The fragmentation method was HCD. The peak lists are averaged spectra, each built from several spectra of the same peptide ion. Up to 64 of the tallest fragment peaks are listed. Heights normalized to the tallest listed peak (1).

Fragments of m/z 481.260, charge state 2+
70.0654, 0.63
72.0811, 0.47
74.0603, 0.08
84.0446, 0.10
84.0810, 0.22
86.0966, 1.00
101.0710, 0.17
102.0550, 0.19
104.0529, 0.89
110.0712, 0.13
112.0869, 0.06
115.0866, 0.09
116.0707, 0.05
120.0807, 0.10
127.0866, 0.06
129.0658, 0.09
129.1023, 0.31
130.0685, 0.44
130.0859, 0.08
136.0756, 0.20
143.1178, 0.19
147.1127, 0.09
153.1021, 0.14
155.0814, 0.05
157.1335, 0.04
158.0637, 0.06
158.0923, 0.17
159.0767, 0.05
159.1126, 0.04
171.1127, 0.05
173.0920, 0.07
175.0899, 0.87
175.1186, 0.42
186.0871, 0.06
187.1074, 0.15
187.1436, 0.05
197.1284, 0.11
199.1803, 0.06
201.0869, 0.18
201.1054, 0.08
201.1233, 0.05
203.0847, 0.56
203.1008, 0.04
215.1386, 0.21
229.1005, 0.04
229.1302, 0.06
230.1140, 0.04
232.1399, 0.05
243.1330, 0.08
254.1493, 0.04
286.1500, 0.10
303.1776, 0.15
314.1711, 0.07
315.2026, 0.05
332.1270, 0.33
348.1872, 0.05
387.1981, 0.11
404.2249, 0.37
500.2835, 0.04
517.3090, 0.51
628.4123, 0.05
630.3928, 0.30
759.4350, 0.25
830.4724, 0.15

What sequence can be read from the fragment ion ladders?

Precursor m/z 481.260, charge 2+, neutral mass 960.505 Da.

y series from the C-terminal end, starting value H2O + H+ (19.018):
y1 175.1186: +156.1008 = R
y? 303.1776: +128.0590 = tentatively Q, or A + G, order unknown
y? 404.2249: +101.0473 = T
y? 517.3090: +113.0841 = L/I
y? 630.3928: +113.0838 = L/I
y? 759.4350: +129.0422 = E
y? 830.4724: +71.0374 = A
From the final y ion to the whole peptide (MH+): 131.04 = M

Series: b; read from: N-terminus; start: a proton (1.007):
b2 203.0847: +202.0774 = tentatively A + M, or C + V, or D + S, or T + T, order unknown
b3 332.1270: +129.0423 = E

Sequence with mass gaps: MAELLT[128.0590 Da]R. Read L as L or I.

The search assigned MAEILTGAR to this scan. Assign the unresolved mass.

The gap of 128.0590 is GA, calculated 128.059.
Its calculated mass is 960.506 Da, and the precursor gives 960.505.

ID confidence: confident
Marked peaks: y1 at 175.1186, y3 at 303.1776, y4 at 404.2249, y5 at 517.3090, y6 at 630.3928, y7 at 759.4350, y8 at 830.4724, b2 at 203.0847, b3 at 332.1270, y1-NH3 at 158.0923, y2-NH3 at 229.1302, y3-NH3 at 286.1500, y4-NH3 at 387.1981, y5-NH3 at 500.2835, a2 at 175.0899, internal GA-CO at 101.0710, internal GA at 129.0658, internal TG at 159.0767, internal AE-CO at 173.0920, internal LT-CO at 187.1436, internal LT-H2O at 197.1284, internal AE at 201.0869, internal LT at 215.1386, internal TGA at 230.1140, internal EI at 243.1330, internal AEI at 314.1711, T immonium at 74.0603, E-H2O immonium at 84.0446, L/I immonium at 86.0966, E immonium at 102.0550, M immonium at 104.0529, R-NH3 immonium at 112.0869